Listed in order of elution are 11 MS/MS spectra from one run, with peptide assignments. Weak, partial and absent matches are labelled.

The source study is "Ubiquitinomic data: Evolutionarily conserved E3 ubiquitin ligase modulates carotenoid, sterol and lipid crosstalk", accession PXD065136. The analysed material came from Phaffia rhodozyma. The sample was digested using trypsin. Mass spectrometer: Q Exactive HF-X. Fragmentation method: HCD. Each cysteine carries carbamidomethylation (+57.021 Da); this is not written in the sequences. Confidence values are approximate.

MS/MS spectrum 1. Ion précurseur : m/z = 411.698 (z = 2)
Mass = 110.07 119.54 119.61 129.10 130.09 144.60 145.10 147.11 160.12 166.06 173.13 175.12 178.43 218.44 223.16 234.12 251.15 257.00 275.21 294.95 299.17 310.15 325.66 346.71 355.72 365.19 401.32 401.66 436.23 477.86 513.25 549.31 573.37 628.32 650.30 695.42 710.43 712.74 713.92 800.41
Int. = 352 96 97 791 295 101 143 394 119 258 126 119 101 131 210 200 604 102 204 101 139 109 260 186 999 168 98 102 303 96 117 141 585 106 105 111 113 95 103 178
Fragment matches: none
Candidates: none found
Observed mass: 821.381 Da
Some peaks fit a peptide that may have been co-isolated: LHNALKK [z=2] - 147.11 [y1], 251.15 [b2], 275.21 [y2], 365.19 [b3], 436.23 [b4], 549.31 [b5], 573.37 [y5], 710.43 [y6]

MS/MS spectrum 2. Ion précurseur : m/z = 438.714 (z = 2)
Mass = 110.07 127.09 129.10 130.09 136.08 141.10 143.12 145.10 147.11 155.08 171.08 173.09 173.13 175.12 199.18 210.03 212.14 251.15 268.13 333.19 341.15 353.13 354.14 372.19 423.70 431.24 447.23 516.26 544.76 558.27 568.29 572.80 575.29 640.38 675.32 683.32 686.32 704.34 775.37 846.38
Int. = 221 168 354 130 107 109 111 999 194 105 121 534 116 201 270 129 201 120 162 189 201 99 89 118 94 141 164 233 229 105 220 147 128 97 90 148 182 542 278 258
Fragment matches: 147.11 [y1 +K], 333.19 [y2 +W], 447.23 [y3 +N], 575.29 [y4 +Q], 704.34 [y5 +E], 775.37 [y6 +A], 173.09 [b2 +TA], 129.10 [y1-H2O], 130.09 [y1-NH3], 558.27 [y4-NH3], 686.32 [y5-H2O], 155.08 [b2-H2O], 145.10 [a2]
Candidates:
  TAEQNWK, probability 99%
PTMs: none
Elemental formula: C38H57N11O13
Theoretical neutral mass: 875.4137 Da
Backbone bonds with an ion: 6 of 6
Species: Phaffia rhodozyma
Observed mass: 875.413 Da

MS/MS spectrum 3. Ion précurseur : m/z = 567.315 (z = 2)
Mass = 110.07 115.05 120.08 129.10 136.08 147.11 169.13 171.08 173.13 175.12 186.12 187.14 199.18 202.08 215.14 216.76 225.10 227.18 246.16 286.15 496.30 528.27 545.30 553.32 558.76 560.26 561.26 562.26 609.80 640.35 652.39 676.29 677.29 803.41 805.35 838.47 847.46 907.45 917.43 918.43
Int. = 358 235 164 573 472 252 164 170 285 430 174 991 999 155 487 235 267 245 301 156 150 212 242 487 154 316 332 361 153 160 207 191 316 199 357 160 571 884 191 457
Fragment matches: none
Candidates: unassigned
Observed mass: 1132.615 Da

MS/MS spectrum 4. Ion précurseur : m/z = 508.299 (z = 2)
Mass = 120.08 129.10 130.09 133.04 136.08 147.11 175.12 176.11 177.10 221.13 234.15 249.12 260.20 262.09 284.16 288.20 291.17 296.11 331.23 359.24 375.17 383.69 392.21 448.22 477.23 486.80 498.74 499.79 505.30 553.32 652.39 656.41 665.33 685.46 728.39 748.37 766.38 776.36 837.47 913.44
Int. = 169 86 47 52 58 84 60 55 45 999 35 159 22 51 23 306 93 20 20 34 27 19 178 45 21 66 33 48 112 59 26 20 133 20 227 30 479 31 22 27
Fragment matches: none
Candidates: unknown
Observed mass: 1014.583 Da
Some peaks fit a peptide that may have been co-isolated: TFTCLTGSK [z=2] - 147.11 [y1], 234.15 [y2], 249.12 [b2], 291.17 [y3], 392.21 [y4], 505.30 [y5], 665.33 [y6], 766.38 [y7], 913.44 [y8]

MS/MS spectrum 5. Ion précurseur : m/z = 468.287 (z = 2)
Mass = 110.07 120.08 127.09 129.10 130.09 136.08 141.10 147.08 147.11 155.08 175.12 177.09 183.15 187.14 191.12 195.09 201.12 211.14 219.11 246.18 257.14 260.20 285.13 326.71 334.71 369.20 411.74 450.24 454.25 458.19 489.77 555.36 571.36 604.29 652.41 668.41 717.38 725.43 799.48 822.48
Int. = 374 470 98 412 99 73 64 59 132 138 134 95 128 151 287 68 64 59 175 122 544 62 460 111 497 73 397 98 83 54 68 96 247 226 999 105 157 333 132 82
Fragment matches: 175.12 [y1 +R], 571.36 [y5], 668.41 [y6 +P], 334.71 [y6++], 725.43 [y7 +G], 822.48 [y8 +P], 411.74 [y8++], 211.14 [b2 +LP], 183.15 [a2]
Candidates:
  LPGPPVTVR, probability 90%
PTMs: none
Elemental formula: C43H74N12O11
Theoretical neutral mass: 934.5600 Da
Backbone bonds with an ion: 5 of 8
Species: Phaffia rhodozyma
Observed mass: 934.559 Da

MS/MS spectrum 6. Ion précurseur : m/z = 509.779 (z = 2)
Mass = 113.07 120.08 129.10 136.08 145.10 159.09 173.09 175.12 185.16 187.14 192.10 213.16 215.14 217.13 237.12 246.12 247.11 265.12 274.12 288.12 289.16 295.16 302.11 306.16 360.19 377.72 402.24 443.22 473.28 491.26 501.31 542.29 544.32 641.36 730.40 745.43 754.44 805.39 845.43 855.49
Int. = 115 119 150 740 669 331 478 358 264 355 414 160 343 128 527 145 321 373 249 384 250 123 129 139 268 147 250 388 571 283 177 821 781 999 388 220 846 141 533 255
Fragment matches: none
Candidates: unassigned
Observed mass: 1017.543 Da
Some peaks fit a peptide that may have been co-isolated: TADWAAIGGR [z=2] - 173.09 [b2], 175.12 [y1], 288.12 [b3], 289.16 [y3], 402.24 [y4], 473.28 [y5], 544.32 [y6], 730.40 [y7], 845.43 [y8]

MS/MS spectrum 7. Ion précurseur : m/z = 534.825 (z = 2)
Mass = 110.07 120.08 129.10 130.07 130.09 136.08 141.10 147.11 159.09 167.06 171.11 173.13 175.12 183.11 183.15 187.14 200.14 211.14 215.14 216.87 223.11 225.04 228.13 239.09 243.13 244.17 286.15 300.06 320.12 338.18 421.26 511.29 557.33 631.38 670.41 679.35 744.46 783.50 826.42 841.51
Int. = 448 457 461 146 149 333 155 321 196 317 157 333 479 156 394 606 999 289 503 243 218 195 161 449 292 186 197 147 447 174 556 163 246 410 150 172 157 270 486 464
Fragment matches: 147.11 [y1 +K], 631.38 [y7], 744.46 [y8 +L], 841.51 [y9 +P], 421.26 [y9++], 228.13 [b2 +NL], 129.10 [y1-H2O], 130.09 [y1-NH3], 200.14 [a2], 511.29 [int PLASAA]
Candidates:
  NLPLASAALAK, probability 90%
PTMs: none
Elemental formula: C48H85N13O14
Theoretical neutral mass: 1067.6339 Da
Backbone bonds with an ion: 4 of 10
Species: Phaffia rhodozyma
Observed mass: 1067.635 Da

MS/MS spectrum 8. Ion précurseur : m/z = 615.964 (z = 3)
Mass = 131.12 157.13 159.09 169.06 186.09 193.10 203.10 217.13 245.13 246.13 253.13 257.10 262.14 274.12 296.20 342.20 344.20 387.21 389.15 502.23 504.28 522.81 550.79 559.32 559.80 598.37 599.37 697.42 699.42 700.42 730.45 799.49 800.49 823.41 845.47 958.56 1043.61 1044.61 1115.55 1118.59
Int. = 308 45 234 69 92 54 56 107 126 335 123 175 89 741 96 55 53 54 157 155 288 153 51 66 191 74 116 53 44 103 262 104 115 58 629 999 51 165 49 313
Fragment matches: 559.32 [y5], 1115.55 [y10], 245.13 [y2-NH3], 203.10 [a2], 159.09 [immonium W]
Candidates:
  TEGEWKPEGWSPSISR, probability 60%
Observed mass: 1844.870 Da

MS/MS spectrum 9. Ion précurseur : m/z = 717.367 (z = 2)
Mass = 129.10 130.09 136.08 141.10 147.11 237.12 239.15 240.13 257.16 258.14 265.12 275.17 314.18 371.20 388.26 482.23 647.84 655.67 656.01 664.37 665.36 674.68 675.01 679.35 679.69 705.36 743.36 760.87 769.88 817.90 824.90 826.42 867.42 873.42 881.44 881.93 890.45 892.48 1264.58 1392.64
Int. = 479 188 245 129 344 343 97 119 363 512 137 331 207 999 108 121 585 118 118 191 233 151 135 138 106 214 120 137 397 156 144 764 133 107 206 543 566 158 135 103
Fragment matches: none
Candidates: no confident match
Observed mass: 1432.719 Da

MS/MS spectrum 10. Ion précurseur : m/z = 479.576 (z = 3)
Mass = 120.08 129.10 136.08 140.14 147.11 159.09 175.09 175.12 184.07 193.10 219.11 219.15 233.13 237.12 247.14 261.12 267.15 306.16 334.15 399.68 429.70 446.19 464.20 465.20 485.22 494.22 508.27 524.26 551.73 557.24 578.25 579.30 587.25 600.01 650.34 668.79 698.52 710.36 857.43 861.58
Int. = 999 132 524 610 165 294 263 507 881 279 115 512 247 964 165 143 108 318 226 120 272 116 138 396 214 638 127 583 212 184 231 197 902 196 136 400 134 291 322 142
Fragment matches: 175.12 [y1 +R], 524.26 [y4 +PHD], 710.36 [y6 +SV], 857.43 [y7 +F], 247.14 [b2 +VF], 219.15 [a2], 120.08 [immonium F], 159.09 [immonium W]
Candidates:
  VFFWFSVPHDR, probability 85%
PTMs: none
Elemental formula: C72H93N17O15
Theoretical neutral mass: 1435.7037 Da
Backbone bonds with an ion: 5 of 10
Species: Phaffia rhodozyma
Observed mass: 1435.706 Da

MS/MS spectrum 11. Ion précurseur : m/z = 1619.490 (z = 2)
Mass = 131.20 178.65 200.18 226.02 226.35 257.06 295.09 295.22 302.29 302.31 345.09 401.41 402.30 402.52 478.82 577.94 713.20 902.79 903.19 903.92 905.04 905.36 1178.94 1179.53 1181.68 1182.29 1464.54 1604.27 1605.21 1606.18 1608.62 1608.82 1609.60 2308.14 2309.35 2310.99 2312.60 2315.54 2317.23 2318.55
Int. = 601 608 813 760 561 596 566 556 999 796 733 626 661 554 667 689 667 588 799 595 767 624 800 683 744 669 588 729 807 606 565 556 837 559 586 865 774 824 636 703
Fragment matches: none
Candidates: not identified
Observed mass: 3236.965 Da